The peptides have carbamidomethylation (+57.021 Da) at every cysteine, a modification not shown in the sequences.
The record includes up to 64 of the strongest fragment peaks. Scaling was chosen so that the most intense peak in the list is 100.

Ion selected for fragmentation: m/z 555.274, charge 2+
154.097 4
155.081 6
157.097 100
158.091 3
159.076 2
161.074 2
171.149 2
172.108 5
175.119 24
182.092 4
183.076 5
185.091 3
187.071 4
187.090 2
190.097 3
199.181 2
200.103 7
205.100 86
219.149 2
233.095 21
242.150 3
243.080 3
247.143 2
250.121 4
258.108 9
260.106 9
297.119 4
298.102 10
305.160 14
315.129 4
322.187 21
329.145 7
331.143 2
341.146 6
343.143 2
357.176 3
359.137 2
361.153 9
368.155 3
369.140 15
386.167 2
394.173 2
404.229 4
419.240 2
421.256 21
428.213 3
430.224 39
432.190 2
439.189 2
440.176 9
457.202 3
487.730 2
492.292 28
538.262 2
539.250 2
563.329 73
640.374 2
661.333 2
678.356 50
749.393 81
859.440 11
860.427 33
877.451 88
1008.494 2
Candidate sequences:
1. TMQADAAVFR (almost certain)
Modifications: none; Chemical formula: C47H76N14O15S; Calculated monoisotopic mass: 1108.5335 Da; Explained intensity: 77%; Cleavages seen: 9 of 9; From protein: Succinate dehydrogenase flavoprotein subunit (sdhA, Q5LXE8); Location: 469-478
Peak assignments: 158.091 y1-NH3 | 159.076 int. AD-CO | 172.108 int. QA-CO | 175.119 y1 | 187.071 int. AD | 200.103 int. QA | 205.100 a2 | 219.149 int. VF-CO | 233.095 b2 | 242.150 int. AAV | 247.143 int. VF | 258.108 int. ADA | 260.106 int. MQ | 305.160 y2-NH3 | 315.129 int. QAD | 322.187 y2 | 329.145 int. ADAA | 331.143 int. MQA | 343.143 b3-H2O | 357.176 int. DAAV | 361.153 b3 | 386.167 int. QADA | 404.229 y3-NH3 | 421.256 y3 | 430.224 y8-H2O^2 | 432.190 b4 | 492.292 y4 | 563.329 y5 | 661.333 y6-NH3 | 678.356 y6 | 749.393 y7 | 859.440 y8-H2O | 860.427 y8-NH3 | 877.451 y8 | 1008.494 y9

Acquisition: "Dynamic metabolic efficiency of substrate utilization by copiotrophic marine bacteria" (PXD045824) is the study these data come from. Species listed for the study: Alteromonas macleodii and Ruegeria pomeroyi DSS-3. Sample details: strain: DSS-3; material: cells; medium: acetate. The enzyme used for digestion was trypsin. The instrument was Orbitrap Fusion.